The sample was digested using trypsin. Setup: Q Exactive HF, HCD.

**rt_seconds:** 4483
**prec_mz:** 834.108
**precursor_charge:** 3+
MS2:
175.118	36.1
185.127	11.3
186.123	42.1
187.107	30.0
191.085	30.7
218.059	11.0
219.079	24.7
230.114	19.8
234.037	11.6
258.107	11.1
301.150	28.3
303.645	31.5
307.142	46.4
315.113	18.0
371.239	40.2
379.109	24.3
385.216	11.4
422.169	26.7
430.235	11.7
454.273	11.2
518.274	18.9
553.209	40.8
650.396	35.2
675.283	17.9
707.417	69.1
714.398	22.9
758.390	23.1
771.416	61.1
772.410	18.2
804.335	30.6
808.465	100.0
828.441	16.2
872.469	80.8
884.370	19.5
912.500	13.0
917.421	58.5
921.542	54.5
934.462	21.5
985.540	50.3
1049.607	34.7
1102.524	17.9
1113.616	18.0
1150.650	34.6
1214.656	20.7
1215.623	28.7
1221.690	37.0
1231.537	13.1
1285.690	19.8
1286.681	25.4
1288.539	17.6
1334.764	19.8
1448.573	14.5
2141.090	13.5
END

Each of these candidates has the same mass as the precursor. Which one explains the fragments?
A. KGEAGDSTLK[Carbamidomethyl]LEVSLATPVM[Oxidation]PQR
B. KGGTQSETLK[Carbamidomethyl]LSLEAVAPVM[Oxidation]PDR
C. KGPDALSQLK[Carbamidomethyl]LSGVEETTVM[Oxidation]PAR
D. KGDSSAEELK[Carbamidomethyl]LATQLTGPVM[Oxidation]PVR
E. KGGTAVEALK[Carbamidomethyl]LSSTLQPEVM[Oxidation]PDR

Candidate D.

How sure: 0.90
Fragment annotation: y1 175.118 | internal LA 185.127 | b2 186.123 | internal TQ 230.114 | b3 301.150 | y3 371.239 | y4-CH4SO 454.273 | y4 518.274 | y6-CH4SO 650.396 | y7-CH4SO 707.417 | y6 714.398 | b14^2+ 758.390 | y7 771.416 | b8 804.335 | y8-CH4SO 808.465 | parent-NH3^3+ 828.441 | y8 872.469 | b9 917.421 | y9 985.540 | y10-CH4SO 1049.607 | b10 1102.524 | y10 1113.616 | y11-CH4SO 1150.650 | y11 1214.656 | b11 1215.623 | y12-CH4SO 1221.690 | y12 1285.690